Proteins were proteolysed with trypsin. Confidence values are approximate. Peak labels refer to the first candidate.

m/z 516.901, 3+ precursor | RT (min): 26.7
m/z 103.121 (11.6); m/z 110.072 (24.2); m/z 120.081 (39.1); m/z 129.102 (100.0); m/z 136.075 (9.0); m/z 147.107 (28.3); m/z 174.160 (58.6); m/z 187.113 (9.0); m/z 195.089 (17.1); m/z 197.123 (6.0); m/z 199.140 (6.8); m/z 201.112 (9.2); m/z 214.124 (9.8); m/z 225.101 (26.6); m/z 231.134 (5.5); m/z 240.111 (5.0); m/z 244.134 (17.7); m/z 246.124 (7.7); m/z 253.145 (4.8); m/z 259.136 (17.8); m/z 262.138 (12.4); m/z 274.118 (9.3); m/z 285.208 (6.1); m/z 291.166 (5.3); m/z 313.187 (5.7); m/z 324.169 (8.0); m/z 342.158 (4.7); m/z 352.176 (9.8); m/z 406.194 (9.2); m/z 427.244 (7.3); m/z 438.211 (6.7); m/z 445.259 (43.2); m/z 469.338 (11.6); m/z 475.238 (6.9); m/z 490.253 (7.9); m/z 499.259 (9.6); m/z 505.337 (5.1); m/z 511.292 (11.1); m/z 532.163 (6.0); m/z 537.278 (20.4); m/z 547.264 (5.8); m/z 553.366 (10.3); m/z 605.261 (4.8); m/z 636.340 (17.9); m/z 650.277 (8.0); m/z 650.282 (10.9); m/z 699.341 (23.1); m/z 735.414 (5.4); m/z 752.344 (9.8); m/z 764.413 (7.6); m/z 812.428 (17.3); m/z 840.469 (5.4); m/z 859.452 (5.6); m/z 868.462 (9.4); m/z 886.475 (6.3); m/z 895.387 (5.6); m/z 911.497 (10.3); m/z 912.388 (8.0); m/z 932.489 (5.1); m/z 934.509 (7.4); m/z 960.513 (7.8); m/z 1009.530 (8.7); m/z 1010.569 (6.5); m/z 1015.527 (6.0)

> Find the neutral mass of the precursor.
A neutral mass of 1547.681 Da follows from (m/z − 1.00728) × 3.

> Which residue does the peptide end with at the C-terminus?
Lysine (K).

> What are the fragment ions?
- 110.07: Imm-H
- 120.08: Imm-F
- 129.10: y1-18
- 195.09: b2
- 240.11: b4(2+)
- 244.13: y2-18
- 262.14: y2
- 342.16: b3
- 490.25: y4
- 650.28: b6
- 752.34: y6
- 912.39: b8

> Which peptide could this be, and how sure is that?
GHFHGNFDFDLDK [high, 99%]
Apparently also in the isolation window: SHVNVVVIGHVDSGK (3+, m/z 516.29): b2 225.10, y3 291.17, b3 324.17, y4 406.19, b4 438.21, b5 537.28, y7 699.34, b7 735.41, y8 812.43, y9 911.50, y10 1010.57